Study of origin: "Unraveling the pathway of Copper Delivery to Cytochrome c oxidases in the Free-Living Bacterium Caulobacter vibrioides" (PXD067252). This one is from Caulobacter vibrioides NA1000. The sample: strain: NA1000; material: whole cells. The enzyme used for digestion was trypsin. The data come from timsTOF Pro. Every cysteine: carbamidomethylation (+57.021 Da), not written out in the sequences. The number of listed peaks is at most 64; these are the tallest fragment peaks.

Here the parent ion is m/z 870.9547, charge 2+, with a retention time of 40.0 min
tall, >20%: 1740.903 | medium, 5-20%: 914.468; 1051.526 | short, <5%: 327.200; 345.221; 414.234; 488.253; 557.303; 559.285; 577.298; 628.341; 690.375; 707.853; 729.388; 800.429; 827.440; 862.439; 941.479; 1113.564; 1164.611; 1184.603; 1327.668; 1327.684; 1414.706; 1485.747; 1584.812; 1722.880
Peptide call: GVVASYIHNATAPDLGR, high
Modified residues: none | Theoretical neutral mass: 1739.8955 Da | Bond coverage: 12 of 16 | Neutral mass: 1739.895 Da | Specificity: one end was not made by the enzyme | Stretches of unproven order: G1-V2, P13-D14, L15-R17
Marked peaks: {"327.200": "b4", "345.221": "y3", "414.234": "b5", "557.303": "y5", "559.285": "b6-H2O", "577.298": "b6", "628.341": "y6", "690.375": "b7", "707.853": "y13(2+)", "729.388": "y7", "800.429": "y8", "827.440": "b8", "862.439": "precursor-NH3(2+)", "914.468": "y9", "941.479": "b9", "1051.526": "y10", "1113.564": "b11", "1164.611": "y11", "1184.603": "b12", "1327.668": "y12", "1414.706": "y13", "1485.747": "y14", "1584.812": "y15", "1740.903": "precursor"}